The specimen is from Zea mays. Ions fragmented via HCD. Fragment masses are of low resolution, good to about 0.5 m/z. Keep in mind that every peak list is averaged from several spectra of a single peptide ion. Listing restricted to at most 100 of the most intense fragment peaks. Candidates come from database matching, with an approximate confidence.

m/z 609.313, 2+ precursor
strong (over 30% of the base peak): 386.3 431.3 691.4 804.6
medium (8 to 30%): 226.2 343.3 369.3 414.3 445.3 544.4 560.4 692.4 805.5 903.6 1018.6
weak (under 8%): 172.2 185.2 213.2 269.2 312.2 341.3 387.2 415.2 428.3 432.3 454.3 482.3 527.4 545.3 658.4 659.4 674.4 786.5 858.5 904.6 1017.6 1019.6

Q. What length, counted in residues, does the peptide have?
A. Number of residues: 12.

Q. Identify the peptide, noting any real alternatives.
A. AGADVIMEAVNK
Chance of being right: 99%

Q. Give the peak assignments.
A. y4 = 431.3 | y5 = 560.4 | y6 = 691.4 | y7 = 804.6 | y8 = 903.6 | y9 = 1018.6 | b5 = 414.3 | b6 = 527.4 | b7 = 658.4 | b9 = 858.5 | y3-NH3 = 343.3 | y6-NH3 = 674.4 | y7-H2O = 786.5 | a3 = 172.2 | a5 = 386.3 | b5 M+1 = 415.2 | y4 M+1 = 432.3 | y6 M+1 = 692.4 | y7 M+1 = 805.5 | y8 M+1 = 904.6 | y9 M+1 = 1019.6

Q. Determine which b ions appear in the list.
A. b5, b6, b7 and b9.

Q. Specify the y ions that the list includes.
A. y4, y5, y6, y7, y8 and y9.